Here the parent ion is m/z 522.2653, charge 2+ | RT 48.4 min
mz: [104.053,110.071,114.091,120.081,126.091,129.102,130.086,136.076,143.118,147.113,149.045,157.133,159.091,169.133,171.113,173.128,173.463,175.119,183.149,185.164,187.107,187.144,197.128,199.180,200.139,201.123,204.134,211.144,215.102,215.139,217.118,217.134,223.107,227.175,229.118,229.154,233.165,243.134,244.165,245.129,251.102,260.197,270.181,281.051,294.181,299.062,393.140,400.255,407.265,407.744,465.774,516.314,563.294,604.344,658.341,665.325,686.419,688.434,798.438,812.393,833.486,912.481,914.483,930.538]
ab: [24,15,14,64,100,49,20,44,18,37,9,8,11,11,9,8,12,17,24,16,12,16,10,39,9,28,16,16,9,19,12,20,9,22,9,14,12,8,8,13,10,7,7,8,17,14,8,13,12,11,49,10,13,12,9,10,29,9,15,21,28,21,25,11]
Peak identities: 147.11 is y1 +K | 294.18 is y2 +F | 407.27 is y3 +L | 798.44 is y6 +DYI | 912.48 is y7 +N | 129.10 is y1-H2O | 130.09 is y1-NH3 | 393.14 is internal NDY | 104.05 is imm(M) | 120.08 is imm(F) | 136.08 is imm(Y)
Shortlist:
- MNDYILFK (prob. 80%)
- MNDYIIFK (prob. 15%)
Measured neutral mass: 1042.516 Da
Probably mixed in: IPFGIAQIGK (2+, m/z 522.32): 204.13 is y2 | 211.14 is b2 | 516.31 is y5 | 686.42 is y7 | 833.49 is y8 | 930.54 is y9

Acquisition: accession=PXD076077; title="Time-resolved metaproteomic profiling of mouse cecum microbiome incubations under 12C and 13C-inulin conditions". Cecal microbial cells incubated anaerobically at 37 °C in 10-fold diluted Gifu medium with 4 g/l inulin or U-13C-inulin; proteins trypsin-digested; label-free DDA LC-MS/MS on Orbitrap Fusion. The proteins were cleaved with trypsin. Mass spectrometer Orbitrap Fusion, fragmentation HCD.